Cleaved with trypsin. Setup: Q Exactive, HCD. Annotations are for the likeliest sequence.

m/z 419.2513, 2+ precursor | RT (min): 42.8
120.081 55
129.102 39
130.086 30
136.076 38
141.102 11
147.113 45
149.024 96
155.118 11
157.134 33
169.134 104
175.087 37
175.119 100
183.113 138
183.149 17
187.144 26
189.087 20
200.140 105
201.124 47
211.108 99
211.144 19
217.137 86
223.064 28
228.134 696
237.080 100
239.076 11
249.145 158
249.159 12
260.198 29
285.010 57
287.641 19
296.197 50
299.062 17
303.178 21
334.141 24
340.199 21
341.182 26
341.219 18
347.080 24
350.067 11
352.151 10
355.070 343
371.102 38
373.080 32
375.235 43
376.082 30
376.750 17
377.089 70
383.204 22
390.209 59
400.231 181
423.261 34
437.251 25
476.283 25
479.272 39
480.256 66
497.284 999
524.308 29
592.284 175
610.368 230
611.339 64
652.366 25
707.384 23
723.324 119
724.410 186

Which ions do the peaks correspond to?
ion	m/z
y(1) +R	175.119
y(2) +Q	303.178
y(3) +P	400.231
y(4) +P	497.284
y(4)^2+	249.145
y(5) +I	610.368
y(6) +N	724.410
b(2) +IN	228.134
b(3) +I	341.219
y(3)-17	383.204
y(4)-18	479.272
y(4)-17	480.256
y(6)-17	707.384
b(2)-17	211.108
a(2)	200.140
IP-28 internal	183.149
IP internal	211.144

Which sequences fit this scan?
INIPPQR
Certainty: high
Also possible: none

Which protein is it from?
Ras GTPase-activating protein-binding protein 1 (G3BP1, Q13283), residues 308 to 314.